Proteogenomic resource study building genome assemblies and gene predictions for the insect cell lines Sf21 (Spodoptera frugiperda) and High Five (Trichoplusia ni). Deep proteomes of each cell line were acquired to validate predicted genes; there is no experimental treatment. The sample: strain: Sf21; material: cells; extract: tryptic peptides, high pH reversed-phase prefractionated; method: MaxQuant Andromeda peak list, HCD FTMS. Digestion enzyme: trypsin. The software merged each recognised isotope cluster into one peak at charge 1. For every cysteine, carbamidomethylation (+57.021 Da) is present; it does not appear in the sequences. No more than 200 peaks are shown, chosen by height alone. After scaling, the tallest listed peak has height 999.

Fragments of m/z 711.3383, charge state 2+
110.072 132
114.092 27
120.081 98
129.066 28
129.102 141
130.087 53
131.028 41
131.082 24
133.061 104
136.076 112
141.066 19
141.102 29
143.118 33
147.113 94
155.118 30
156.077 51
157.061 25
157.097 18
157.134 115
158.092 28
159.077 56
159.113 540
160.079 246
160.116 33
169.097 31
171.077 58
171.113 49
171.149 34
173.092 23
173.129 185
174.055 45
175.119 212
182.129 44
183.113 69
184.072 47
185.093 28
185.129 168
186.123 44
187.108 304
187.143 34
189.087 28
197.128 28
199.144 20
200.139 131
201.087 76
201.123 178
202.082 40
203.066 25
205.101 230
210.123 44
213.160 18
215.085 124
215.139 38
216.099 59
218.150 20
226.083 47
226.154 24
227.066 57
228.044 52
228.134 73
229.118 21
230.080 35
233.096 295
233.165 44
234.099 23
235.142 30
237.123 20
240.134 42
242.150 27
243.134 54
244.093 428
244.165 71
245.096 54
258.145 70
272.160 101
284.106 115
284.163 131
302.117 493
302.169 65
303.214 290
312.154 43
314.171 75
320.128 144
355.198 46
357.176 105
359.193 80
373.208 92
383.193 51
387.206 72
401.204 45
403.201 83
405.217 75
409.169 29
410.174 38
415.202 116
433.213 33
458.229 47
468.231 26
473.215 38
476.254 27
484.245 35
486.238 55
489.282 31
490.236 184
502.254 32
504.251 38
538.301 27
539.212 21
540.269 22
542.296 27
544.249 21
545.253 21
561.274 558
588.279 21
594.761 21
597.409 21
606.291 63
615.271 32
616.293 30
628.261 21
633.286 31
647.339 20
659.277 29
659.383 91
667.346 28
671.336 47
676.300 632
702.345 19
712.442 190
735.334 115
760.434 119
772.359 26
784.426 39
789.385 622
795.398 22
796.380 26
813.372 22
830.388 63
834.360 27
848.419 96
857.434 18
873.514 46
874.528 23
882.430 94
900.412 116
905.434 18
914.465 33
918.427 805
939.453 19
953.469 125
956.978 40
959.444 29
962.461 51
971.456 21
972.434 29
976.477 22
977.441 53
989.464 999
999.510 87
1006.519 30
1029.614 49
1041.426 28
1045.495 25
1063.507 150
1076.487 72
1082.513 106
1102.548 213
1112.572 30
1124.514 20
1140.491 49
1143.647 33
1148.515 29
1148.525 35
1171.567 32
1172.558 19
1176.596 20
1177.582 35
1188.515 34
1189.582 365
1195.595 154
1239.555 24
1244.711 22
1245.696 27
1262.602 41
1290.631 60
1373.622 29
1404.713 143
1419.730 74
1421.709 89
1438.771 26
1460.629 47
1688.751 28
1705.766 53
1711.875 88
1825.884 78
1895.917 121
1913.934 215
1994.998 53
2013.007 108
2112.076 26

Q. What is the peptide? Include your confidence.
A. {"MTSLAELDASNNR": "99%"}

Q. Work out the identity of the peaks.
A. AS-CO internal 131.082, AS-H2O internal 141.066, LA-CO internal 157.134, y1-NH3 158.092, AS internal 159.077, TS-H2O internal 171.077, AE-CO internal 173.092, SL-CO internal 173.129, y1 175.119, SL-H2O internal 183.113, SN-H2O internal 184.072, LA internal 185.129, TS internal 189.087, AE internal 201.087, SL internal 201.123, SN internal 202.082, a2 205.101, b2-H2O 215.085, EL-CO internal 215.139, LD internal 229.118, b2 233.096, b2 isotope 234.099, EL internal 243.134, SLA internal 272.160, TSL-H2O internal 284.163, b3-H2O 302.117, TSL internal 302.169, LAE internal 314.171, b3 320.128, TSLA internal 373.208, SLAE internal 401.204, y3 403.201, a4 405.217, b4-H2O 415.202, b4 433.213, y4-NH3 473.215, a5 476.254, b5-H2O 486.238, y4 490.236, b5 504.251, y5-NH3 544.249, y5 561.274, b6 633.286, y6-NH3 659.277, y6 676.300, y7-NH3 772.359, y7 789.385, y8-H2O 900.412, y8 918.427, y9-H2O 971.456, y9-NH3 972.434, y9 989.464, y10 1102.548, y11-H2O 1171.567, y11 1189.582, y12 1290.631

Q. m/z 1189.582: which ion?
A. The ion at m/z 1189.582 is y11, corresponding to the last 11 residues (SLAELDASNNR), charge 1+.

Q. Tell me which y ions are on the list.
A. y1, y3, y4, y5, y6, y7, y8, y9, y10, y11 and y12.